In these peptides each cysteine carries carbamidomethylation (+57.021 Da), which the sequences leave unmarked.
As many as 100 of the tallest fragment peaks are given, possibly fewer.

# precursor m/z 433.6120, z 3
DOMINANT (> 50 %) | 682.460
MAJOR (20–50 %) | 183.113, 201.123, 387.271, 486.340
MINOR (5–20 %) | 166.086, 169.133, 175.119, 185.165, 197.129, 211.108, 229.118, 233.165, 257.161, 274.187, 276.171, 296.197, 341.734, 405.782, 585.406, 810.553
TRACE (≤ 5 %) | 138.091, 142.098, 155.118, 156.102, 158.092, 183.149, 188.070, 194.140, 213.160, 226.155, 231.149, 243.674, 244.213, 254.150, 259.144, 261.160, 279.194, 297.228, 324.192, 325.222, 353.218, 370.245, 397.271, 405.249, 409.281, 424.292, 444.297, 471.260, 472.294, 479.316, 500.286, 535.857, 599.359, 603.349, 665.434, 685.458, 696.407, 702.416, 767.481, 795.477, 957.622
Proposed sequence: EVIFKPVVIVR (prob. 99%)
PTMs: none | Theoretical neutral mass: 1297.8122 Da | Mass error: +1.5 ppm | Matched intensity: 82% | Cleavages seen: 9 of 10 | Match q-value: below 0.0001 | From protein: Actin-related protein 2/3 complex subunit 4 (EHI_030820, C4LSV0) | Protein's organism: Entamoeba histolytica | Stretches of unproven order: E1-V2
Identified fragments:
158.092: y1-NH3
169.133: PV-CO internal
175.119: y1
185.165: VI-CO internal
194.140: y3^2
197.129: PV internal
201.123: a2
211.108: b2-H2O
213.160: VI internal
226.155: KP internal
229.118: b2
233.165: IF-CO internal
243.674: y4^2
257.161: y2-NH3
261.160: IF internal
274.187: y2
276.171: FK internal
296.197: PVV internal
324.192: b3-H2O
325.222: KPV internal
341.734: y6^2
370.245: y3-NH3
387.271: y3
397.271: y7-NH3^2
405.782: y7^2
409.281: PVVI internal
424.292: KPVV internal
471.260: b4-H2O
472.294: FKPV internal
479.316: y8^2
486.340: y4
535.857: y9^2
585.406: y5
599.359: b5-H2O
665.434: y6-NH3
682.460: y6
696.407: b6-H2O
795.477: b7-H2O
810.553: y7
957.622: y8

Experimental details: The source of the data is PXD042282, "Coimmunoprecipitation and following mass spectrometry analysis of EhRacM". Source organism: Entamoeba histolytica HM-1:IMSS. Sample details: strain: HM-1:IMSS; material: trophozoites; genotype: HA-EhRacM overexpression; treatment: DSP crosslinking; medium: BIS medium; extract: anti-HA co-immunoprecipitation eluate. The enzyme used for digestion was trypsin. The data come from Orbitrap Fusion Lumos.